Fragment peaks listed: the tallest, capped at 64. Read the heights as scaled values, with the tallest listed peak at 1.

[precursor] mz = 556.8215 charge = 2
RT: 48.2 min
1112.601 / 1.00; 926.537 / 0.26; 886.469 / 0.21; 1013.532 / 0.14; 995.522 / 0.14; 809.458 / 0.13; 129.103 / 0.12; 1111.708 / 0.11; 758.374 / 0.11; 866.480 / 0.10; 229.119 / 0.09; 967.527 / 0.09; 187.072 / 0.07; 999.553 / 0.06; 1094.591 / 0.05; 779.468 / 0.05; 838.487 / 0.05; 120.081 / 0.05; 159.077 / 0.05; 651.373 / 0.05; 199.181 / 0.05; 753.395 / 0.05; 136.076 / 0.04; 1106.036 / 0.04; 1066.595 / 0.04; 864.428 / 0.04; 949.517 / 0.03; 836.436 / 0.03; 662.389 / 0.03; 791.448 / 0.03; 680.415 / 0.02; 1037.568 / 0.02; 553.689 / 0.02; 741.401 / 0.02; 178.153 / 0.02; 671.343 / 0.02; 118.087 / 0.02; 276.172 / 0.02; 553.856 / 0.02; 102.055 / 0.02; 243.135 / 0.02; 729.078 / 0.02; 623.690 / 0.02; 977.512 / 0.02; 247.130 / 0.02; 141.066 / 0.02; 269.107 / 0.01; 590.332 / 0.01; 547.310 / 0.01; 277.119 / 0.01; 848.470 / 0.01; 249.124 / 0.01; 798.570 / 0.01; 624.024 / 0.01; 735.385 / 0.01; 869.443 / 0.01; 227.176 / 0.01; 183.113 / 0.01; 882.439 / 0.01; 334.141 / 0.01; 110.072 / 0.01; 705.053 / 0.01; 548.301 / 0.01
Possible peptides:
1. LLKSFFTEK (prob. 90%)
Modifications: none | Elemental formula: C54H85N11O14 | Theoretical neutral mass: 1111.6277 Da | Precursor mass error: +0.6 ppm | Species: Homo sapiens | Order taken from the database: F5-K9
Matched peaks: 102.055 imm E, 120.081 imm F, 129.103 y1-H2O, 199.181 a2, 227.176 b2, 671.343 y5, 758.374 y6, 869.443 y7-NH3, 886.469 y7, 999.553 y8
Likely interfering peptide: GEFKKYLEV, charge 2, m/z 556.80; its peaks: 118.087 y1, 187.072 b2, 247.130 y2, 334.141 b3, 590.332 b5, 651.373 y5, 753.395 b6, 779.468 y6, 866.480 b7, 926.537 y7, 995.522 b8

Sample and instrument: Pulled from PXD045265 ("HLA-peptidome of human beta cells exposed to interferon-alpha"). The biological material was derived from Homo sapiens. Immunopeptidomics of the human ECN90 beta-cell line, resting or exposed to interferon-alpha, to see how the cytokine changes the HLA class I peptide repertoire. Only interferon-alpha-treated runs are present in this subset, with biological replicates split into odd and even HPLC fractions. Sample conditions: strain: ECN90 beta-cell line; material: pancreatic beta cells; treatment: interferon-alpha; fraction: odd HPLC fractions pool. The spectra come from peptides that were not subjected to protease digestion. Note that the instrument was Q Exactive HF.